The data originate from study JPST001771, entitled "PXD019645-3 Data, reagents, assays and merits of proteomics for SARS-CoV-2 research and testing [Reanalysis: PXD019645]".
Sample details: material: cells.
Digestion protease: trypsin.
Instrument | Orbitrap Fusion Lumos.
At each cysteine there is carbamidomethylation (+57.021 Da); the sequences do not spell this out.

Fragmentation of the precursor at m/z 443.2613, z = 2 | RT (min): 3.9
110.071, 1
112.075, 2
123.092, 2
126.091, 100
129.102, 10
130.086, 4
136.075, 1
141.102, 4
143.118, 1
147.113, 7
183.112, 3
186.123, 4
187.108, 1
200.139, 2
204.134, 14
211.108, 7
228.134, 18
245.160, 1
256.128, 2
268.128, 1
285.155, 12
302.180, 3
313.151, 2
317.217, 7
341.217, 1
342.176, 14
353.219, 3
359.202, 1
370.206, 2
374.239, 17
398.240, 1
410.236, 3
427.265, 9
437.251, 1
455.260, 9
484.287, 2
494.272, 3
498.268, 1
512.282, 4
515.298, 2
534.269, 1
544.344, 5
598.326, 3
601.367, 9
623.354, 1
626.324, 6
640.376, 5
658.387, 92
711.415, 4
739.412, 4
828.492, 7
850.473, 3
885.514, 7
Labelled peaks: {"658.39": "y6", "228.13": "b3", "374.24": "y3", "342.18": "int. NLN", "285.16": "b4", "129.10": "y1-H2O", "601.37": "y5", "455.26": "int. NLNL", "885.51": "parent", "147.11": "y1", "828.49": "y8", "626.32": "b7", "711.42": "a8", "130.09": "y1-NH3", "739.41": "b8", "512.28": "b6", "598.33": "a7", "494.27": "b6-H2O", "200.14": "a3", "484.29": "a6", "143.12": "a2", "341.22": "int. LNL"}
Best hit: GLGGNLNLK (fair); alternatively GGLGNLNLK (speculative); alternatively IGGGGVQLGK (speculative)
Precursor neutral mass: 884.508 Da